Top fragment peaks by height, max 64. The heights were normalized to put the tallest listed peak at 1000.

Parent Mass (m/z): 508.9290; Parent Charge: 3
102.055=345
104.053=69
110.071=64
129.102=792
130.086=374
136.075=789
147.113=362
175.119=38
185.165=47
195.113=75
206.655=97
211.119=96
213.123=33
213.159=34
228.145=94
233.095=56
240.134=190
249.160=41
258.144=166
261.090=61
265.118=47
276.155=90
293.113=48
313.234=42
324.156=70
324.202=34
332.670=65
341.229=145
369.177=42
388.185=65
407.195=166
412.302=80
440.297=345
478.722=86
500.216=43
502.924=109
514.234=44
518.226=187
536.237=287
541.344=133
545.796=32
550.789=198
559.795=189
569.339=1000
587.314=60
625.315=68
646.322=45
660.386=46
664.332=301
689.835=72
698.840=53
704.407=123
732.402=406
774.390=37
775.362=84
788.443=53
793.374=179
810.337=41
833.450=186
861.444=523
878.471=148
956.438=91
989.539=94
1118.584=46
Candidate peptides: {"ARIVEYEKEMEK": "99%"}
Formula: C66H109N17O22S
Theoretical neutral mass: 1523.7654 Da
Explained intensity: 89%
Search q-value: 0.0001
Taxon: Homo sapiens
Precursor neutral mass: 1523.765 Da
Stretches of unproven order: A1-R2
Identified fragments:
102.055=345 <imm. E>
104.053=69 <imm. M>
110.071=64 <?>
129.102=792 <y1-H2O>
130.086=374 <y1-NH3>
136.075=789 <imm. Y>
147.113=362 <y1>
175.119=38 <?>
185.165=47 <int(IV-CO)>
195.113=75 <?>
206.655=97 <?>
211.119=96 <b2-NH3>
213.123=33 <?>
213.159=34 <int(IV)>
228.145=94 <b2>
233.095=56 <int(EM-CO)>
240.134=190 <?>
249.160=41 <?>
258.144=166 <y2-H2O>
261.090=61 <int(EM)>
265.118=47 <int(EY-CO)>
276.155=90 <y2>
293.113=48 <int(EY)>
313.234=42 <a3>
324.156=70 <y5-NH3++>
324.202=34 <b3-NH3>
332.670=65 <y5++>
341.229=145 <b3>
369.177=42 <?>
388.185=65 <y6-H2O++>
407.195=166 <y3>
412.302=80 <a4>
440.297=345 <b4>
478.722=86 <y7++>
500.216=43 <?>
502.924=109 <precursor-H2O+++>
514.234=44 <?>
518.226=187 <y4-H2O>
536.237=287 <y4>
541.344=133 <a5>
545.796=32 <?>
550.789=198 <b9-H2O++>
559.795=189 <b9++>
569.339=1000 <b5>
587.314=60 <?>
625.315=68 <b10++>
646.322=45 <y5-H2O>
660.386=46 <?>
664.332=301 <y5>
689.835=72 <b11++>
698.840=53 <?>
704.407=123 <a6>
732.402=406 <b6>
774.390=37 <?>
775.362=84 <y6-H2O>
788.443=53 <?>
793.374=179 <y6>
810.337=41 <?>
833.450=186 <a7>
861.444=523 <b7>
878.471=148 <?>
956.438=91 <y7>
989.539=94 <b8>
1118.584=46 <b9>

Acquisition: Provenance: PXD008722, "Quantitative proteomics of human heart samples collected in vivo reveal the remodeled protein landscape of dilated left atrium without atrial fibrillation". The sample originates from Homo sapiens. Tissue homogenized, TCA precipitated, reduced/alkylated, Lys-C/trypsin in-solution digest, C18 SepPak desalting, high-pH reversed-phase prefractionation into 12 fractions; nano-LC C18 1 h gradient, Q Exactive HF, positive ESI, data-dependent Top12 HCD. Sample details: material: right atrium biopsy; clinical group: mitral valve regurgitation; fraction: 4. Protease for the digest: trypsin. Acquired with HCD fragmentation.